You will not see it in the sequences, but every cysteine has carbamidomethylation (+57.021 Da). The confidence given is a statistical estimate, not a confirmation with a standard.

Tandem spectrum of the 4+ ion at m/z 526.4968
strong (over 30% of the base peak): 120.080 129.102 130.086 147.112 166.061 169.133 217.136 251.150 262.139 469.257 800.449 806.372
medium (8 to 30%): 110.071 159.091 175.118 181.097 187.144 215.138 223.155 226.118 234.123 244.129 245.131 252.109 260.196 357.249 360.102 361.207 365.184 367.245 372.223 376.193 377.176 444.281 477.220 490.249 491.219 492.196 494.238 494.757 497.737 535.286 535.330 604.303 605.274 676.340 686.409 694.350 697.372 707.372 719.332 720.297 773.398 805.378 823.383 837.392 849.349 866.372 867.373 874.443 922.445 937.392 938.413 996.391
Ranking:
- KNNHQEDKIEFDN[Deamidated]EVDK - 0.99
Molecular formula: C88H135N25O35
Calculated mass: 2101.9552 Da
Error: +1.4 ppm
Explained intensity: 30%
Protein match: Receptor-type tyrosine-protein phosphatase C (PTPRC, P08575)
Location: 1238-1254
Protein's organism: Homo sapiens
Observed mass: 2101.958 Da
Order taken from the database: K1-D7, I9-E10
Ion assignments: Imm-H 110.071; Imm-F 120.080; y1-H2O 129.102; y1-NH3 130.086; y1 147.112; b2-NH3 226.118; y2-H2O 244.129; y2 262.139; internal DN[Deamidated]E 360.102; y3 361.207; b4-NH3 477.220; y4 490.249; b8++ 497.737; y5 605.274; y6 720.297; b7-NH3 849.349; b7 866.372; y7 867.373

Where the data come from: Sample: Homo sapiens. The sample: clinical group: histologically normal; time: adult; material: CD8+ T cells; extract: basic reversed-phase peptide fractionation; method: basic reversed-phase fractionation, LTQ Orbitrap Elite; fraction: 11. Protease for the digest: trypsin. Fragmentation used: HCD.